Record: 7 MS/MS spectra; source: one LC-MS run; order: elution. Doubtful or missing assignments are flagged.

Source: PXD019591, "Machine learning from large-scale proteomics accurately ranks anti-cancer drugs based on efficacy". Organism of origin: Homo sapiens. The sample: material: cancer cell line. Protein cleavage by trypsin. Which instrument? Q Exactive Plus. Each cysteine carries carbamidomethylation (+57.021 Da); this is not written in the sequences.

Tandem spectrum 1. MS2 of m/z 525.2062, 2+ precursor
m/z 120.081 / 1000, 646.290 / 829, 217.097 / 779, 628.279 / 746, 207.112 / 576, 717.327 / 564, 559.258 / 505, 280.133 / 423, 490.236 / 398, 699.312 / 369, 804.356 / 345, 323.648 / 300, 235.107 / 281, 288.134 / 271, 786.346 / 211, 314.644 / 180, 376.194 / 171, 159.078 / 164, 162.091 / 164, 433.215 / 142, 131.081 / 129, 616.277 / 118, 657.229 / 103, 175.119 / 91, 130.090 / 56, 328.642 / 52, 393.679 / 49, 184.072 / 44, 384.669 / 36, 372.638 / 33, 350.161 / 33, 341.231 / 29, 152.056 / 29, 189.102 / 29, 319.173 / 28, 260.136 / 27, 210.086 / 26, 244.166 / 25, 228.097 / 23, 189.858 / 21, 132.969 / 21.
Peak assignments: 120.081 is F immonium | 131.081 is int SA-CO | 159.078 is int SA | 175.119 is y1 | 207.112 is a2 | 217.097 is b2-H2O | 235.107 is b2 | 280.133 is y7-H3PO4^2 | 288.134 is b3-H2O | 319.173 is y3 | 323.648 is y8-H3PO4^2 | 372.638 is y8^2 | 376.194 is y4 | 433.215 is y5 | 490.236 is y6 | 559.258 is y7-H3PO4 | 646.290 is y8-H3PO4 | 657.229 is y7 | 717.327 is y9-H3PO4 | 804.356 is y10-H3PO4
Potential peptides:
* FSASS(+79.97)GGGGSR [99%]
Modified residues: phosphorylation on S5; Monoisotopic mass: 1048.3975 Da; Error: +0.3 ppm; Bond coverage: 8 of 10; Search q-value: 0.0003

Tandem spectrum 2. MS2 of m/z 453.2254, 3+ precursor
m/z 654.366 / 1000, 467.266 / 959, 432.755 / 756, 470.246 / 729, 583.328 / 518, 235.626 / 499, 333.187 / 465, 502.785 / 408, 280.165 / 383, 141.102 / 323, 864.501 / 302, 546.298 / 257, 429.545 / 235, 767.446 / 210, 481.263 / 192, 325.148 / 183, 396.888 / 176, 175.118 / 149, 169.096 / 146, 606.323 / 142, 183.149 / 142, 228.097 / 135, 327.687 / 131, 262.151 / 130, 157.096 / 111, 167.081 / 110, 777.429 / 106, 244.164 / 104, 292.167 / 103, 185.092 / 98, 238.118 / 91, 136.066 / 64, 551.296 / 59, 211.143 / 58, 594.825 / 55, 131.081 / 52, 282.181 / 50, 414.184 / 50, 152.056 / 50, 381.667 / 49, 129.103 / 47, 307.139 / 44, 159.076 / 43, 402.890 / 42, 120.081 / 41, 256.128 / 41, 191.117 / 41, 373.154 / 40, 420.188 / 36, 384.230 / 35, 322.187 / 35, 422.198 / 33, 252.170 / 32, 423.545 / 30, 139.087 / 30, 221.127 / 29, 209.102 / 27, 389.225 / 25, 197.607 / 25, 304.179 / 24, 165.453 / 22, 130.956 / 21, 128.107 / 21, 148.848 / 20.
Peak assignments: 131.081 is int SA-CO | 141.102 is a2 | 157.096 is int PS-CO | 159.076 is int SA | 167.081 is int PS-H2O | 169.096 is b2 | 175.118 is y1 | 183.149 is int PL-CO | 185.092 is int PS | 209.102 is int HA | 211.143 is int PL | 235.626 is y4^2 | 238.118 is b3-H2O | 256.128 is b3 | 262.151 is y2 | 282.181 is int PLA | 292.167 is y5^2 | 322.187 is int ALH | 327.687 is y6^2 | 333.187 is y3 | 384.230 is y7^2 | 429.545 is y12^3 | 432.755 is y8^2 | 467.266 is y9-H3PO4^2 | 470.246 is y4 | 502.785 is y10-H3PO4^2 | 546.298 is y11-H3PO4^2 | 583.328 is y5 | 594.825 is y12-H3PO4^2 | 606.323 is b7-H3PO4 | 654.366 is y6 | 767.446 is y7 | 864.501 is y8
Potential peptides:
* APSAS(+79.97)PLALHASR [99%]
Modified residues: phosphorylation on S5; Monoisotopic mass: 1356.6551 Da; Error: -0.5 ppm; Bond coverage: 11 of 12; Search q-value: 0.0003

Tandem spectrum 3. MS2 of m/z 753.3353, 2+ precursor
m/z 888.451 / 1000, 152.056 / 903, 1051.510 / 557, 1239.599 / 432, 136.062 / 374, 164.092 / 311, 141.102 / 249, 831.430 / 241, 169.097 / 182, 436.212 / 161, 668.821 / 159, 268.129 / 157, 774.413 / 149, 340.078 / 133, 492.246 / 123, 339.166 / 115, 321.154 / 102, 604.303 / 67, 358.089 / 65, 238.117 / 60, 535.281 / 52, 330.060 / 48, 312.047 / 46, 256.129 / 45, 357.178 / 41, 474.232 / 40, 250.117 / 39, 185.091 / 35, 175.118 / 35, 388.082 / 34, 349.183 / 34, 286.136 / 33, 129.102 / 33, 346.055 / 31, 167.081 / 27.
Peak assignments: 141.102 is a2 | 167.081 is int PS-H2O | 169.097 is b2 | 175.118 is y1 | 185.091 is int PS | 238.117 is b3-H2O | 256.129 is b3 | 339.166 is b4-H2O | 349.183 is y3 | 357.178 is b4 | 436.212 is y4 | 535.281 is y5 | 604.303 is y6-H3PO4 | 668.821 is y14-H3PO4^2 | 774.413 is y8-H3PO4 | 831.430 is y9-H3PO4 | 888.451 is y10-H3PO4 | 1051.510 is y11-H3PO4 | 1239.599 is y13-H3PO4
Potential peptides:
* APSTYGGGLS(+79.97)VSSSR [99%]
Modified residues: phosphorylation on S10; Monoisotopic mass: 1504.6559 Da; Error: +0.1 ppm; Bond coverage: 7 of 14

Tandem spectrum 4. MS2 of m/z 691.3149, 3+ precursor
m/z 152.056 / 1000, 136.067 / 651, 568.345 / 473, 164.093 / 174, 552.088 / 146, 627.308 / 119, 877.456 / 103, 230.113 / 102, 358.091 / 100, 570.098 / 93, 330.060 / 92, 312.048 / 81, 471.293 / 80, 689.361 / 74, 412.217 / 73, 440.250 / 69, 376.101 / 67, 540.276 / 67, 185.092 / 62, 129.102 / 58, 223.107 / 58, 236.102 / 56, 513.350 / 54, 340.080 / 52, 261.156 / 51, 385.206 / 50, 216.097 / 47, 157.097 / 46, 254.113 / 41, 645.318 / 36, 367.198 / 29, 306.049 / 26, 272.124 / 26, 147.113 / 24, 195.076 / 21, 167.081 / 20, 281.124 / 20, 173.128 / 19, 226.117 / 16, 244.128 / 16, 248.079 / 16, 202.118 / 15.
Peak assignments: 129.102 is y1-H2O | 147.113 is y1 | 202.118 is a2 | 230.113 is b2 | 244.128 is y2-NH3 | 254.113 is int SPS-H2O | 261.156 is y2 | 272.124 is int SPS | 412.217 is b4-H2O | 471.293 is y4 | 540.276 is b5-H2O | 568.345 is y5 | 627.308 is b6-H2O | 645.318 is b6
Potential peptides:
* QTSIQSPSSYGNSS(+79.97)PPLNK [45%]
* QTSIQSPSSYGNS(+79.97)SPPLNK [15%]
* QTSIQSPSSY(+79.97)GNSSPPLNK [10%]
* QTSIQSPSS(+79.97)YGNSSPPLNK [10%]
The fragments leave the site open.

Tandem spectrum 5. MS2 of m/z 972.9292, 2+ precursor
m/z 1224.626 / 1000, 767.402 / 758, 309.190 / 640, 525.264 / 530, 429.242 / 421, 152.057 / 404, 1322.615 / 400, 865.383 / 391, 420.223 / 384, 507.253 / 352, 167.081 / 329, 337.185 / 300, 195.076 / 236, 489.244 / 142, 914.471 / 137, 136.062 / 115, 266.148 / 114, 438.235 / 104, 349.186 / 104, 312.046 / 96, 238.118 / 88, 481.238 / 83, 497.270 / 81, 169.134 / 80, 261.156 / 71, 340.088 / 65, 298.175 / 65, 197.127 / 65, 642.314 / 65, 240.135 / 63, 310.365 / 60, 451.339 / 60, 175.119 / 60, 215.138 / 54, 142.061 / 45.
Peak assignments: 169.134 is int PV-CO | 197.127 is int PV | 238.118 is b3-H3PO4 | 240.135 is int PAA | 261.156 is y2 | 298.175 is int PVT | 337.185 is b4-H3PO4 | 340.088 is int TAS(+79.97) | 429.242 is y4 | 438.235 is b5-H3PO4 | 525.264 is b6-H3PO4 | 767.402 is y8-H3PO4 | 865.383 is y8 | 914.471 is y9-H3PO4 | 1224.626 is y13-H3PO4 | 1322.615 is y13
Potential peptides:
* AS(+79.97)PVTSPAAAFPTAS(+79.97)PANK [65%]
* ASPVTS(+79.97)PAAAFPTAS(+79.97)PANK [15%]
* ASPVT(+79.97)SPAAAFPTAS(+79.97)PANK [5%]
The fragments leave the site open.

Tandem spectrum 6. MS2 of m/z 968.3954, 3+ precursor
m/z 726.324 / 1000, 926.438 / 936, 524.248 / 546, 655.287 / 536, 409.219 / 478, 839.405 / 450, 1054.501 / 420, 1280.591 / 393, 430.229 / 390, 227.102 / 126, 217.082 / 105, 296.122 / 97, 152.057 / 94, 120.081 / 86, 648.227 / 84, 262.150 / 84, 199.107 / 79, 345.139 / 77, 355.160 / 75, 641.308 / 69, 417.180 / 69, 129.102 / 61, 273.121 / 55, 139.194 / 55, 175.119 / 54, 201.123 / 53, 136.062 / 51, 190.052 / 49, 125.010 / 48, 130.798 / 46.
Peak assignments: 120.081 is F immonium | 175.119 is y1 | 199.107 is int PE-CO | 201.123 is int SI | 217.082 is b2 | 227.102 is int PE | 262.150 is y2 | 345.139 is b3 | 355.160 is int PEQ | 409.219 is y3 | 524.248 is y4 | 648.227 is b6-H2O | 655.287 is y5 | 726.324 is y6 | 839.405 is y7 | 926.438 is y8 | 1054.501 is y9 | 1280.591 is y11
Potential peptides:
* SEQSSM(+15.99)SIEFGQES(+79.97)PEQSLAMDFSR [70%]
* SEQS(+79.97)SM(+15.99)SIEFGQESPEQSLAMDFSR [10%]
* SEQSS(+79.97)M(+15.99)SIEFGQESPEQSLAMDFSR [10%]
* SEQSSM(+15.99)S(+79.97)IEFGQESPEQSLAMDFSR [10%]
The fragments leave the site open.

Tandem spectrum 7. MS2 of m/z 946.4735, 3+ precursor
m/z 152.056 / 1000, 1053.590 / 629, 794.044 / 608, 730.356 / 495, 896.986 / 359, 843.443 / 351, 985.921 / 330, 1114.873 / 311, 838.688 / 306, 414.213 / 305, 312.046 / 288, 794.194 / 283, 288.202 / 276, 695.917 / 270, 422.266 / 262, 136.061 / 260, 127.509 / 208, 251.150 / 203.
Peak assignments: 251.150 is b2 | 414.213 is b3 | 730.356 is y6 | 843.443 is y7 | 1053.590 is y9
Potential peptides:
* LHYTPPLQS(+79.97)PIIDNDPLLGQSPWR [30%]
* LHYT(+79.97)PPLQSPIIDNDPLLGQSPWR [25%]
The fragments leave the site open.